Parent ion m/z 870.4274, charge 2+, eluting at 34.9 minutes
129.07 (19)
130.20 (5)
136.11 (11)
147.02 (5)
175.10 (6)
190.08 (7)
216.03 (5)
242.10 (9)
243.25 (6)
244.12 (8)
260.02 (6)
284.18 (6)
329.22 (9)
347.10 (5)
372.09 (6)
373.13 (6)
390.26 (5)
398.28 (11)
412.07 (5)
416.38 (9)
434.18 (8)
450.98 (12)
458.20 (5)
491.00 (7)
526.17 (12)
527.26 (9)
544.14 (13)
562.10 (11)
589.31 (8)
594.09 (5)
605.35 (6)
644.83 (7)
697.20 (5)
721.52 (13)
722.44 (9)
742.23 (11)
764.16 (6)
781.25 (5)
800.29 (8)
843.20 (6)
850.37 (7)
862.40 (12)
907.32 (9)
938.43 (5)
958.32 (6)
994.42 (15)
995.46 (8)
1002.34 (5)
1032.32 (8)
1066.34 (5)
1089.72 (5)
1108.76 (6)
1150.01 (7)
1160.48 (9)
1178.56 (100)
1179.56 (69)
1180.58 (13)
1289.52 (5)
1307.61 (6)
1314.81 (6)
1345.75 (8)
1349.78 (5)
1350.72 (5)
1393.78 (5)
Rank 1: ATSSSQPSGSEGGSFLLK (very high)
Molecular formula: C73H118N20O29; Matched intensity: 52%; Bonds covered: 8 of 17; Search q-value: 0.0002; Measured neutral mass: 1738.840 Da; Order not fixed by the main ion series: A1-S4, P7-S8, G9-S10, G12-F15
Assigned peaks:
mz,ion
147.02,y1 +K
373.13,y3 +LL
721.52,y7
850.37,y8 +E
994.42,y10 +GS
1178.56,y12 +PS
1393.78,y14 +SQ
347.10,b4
434.18,b5 +S
562.10,b6 +Q
129.07,y1-H2O
589.31,y5-H2O
1160.48,y12-H2O
1289.52,y13-NH3
329.22,b4-H2O
416.38,b5-H2O
544.14,b6-H2O
1002.34,b11-NH3
242.10,b3-H2O or y2-H2O
995.46,y10 M+1
1179.56,y12 M+1

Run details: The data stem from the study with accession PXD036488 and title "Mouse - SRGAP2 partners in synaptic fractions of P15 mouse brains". Taxon: Mus musculus. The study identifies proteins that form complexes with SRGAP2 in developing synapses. Conditions of this sample: strain: Swiss; material: brain synaptic membrane fraction; time: postnatal day 15; extract: co-immunoprecipitation, on-bead tryptic digest. The enzyme used for digestion was trypsin. The spectra come from Orbitrap Fusion, and fragmentation was by HCD. The fragment scans are low resolution (about ±0.5 m/z).